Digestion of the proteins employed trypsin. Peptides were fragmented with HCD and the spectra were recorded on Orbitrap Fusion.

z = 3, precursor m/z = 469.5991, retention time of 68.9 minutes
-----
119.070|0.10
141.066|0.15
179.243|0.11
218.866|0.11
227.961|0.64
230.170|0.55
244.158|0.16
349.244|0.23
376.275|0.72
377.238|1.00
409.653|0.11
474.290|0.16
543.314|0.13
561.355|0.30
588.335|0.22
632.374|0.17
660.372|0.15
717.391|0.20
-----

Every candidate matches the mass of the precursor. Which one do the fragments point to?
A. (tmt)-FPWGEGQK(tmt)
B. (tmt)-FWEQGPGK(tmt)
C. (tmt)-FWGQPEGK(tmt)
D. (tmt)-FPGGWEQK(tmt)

A - (tmt)-FPWGEGQK(tmt).

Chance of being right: 99%
Peak labels:
  230.170 cleaved tag
  244.158 y2-17^2+
  349.244 a1
  376.275 y1
  377.238 b1
  474.290 b2
  561.355 y3
  632.374 a3
  660.372 b3
  717.391 b4